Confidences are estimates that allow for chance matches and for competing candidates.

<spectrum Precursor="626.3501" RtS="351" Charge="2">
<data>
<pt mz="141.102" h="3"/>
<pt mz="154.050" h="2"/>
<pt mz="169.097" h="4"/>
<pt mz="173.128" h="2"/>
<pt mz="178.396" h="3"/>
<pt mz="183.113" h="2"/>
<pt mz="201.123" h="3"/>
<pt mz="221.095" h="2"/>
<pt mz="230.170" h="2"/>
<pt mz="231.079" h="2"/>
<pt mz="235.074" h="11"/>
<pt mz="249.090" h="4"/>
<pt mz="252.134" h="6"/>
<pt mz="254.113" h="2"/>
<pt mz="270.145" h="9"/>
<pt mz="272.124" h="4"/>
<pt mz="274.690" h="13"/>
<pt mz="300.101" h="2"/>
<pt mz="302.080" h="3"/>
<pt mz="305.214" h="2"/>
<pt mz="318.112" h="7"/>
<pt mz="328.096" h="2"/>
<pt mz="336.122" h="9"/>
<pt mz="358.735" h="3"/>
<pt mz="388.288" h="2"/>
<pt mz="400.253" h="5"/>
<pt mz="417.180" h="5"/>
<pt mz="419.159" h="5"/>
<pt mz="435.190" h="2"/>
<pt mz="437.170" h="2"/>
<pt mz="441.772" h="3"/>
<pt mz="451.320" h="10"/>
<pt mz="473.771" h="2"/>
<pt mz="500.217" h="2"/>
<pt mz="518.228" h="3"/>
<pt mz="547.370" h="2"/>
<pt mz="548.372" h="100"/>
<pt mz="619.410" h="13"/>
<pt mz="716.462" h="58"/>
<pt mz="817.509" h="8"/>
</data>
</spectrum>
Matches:
1. VTSM(ox)TPAPK(tmtpro) [very high, 99%]
Explained intensity: 84%
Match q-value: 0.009
Source protein: Large ribosomal subunit protein eL36A (RPL36A, P05745)
Position in protein: 17-25
Neutral mass: 1250.686 Da
Ions assigned:
m/z 141.10: int PA-CO
m/z 169.10: int PA
m/z 173.13: a2
m/z 183.11: b2-H2O
m/z 201.12: b2
m/z 221.10: int M(ox)T-CO
m/z 231.08: int M(ox)T-H2O
m/z 235.07: int SM(ox)
m/z 249.09: int M(ox)T
m/z 270.15: b3-H2O
m/z 305.21: tag ion
m/z 318.11: int TSM(ox)-H2O
m/z 336.12: int TSM(ox)
m/z 358.74: y4^2+
m/z 400.25: y5-H2O^2+
m/z 417.18: b4-H2O
m/z 435.19: b4
m/z 437.17: int TSM(ox)T
m/z 451.32: y1
m/z 473.77: y6-H2O^2+
m/z 518.23: b5-H2O
m/z 548.37: y2
m/z 619.41: y3
m/z 716.46: y4
m/z 817.51: y5

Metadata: Sample from Saccharomyces cerevisiae. Recorded for this sample: strain: W303; material: cells; genotype: wild type; medium: YEPD (yeast extract, peptone, glucose); method: TMT isobaric labelling. The peptides result from digestion with trypsin. Ions fragmented via HCD.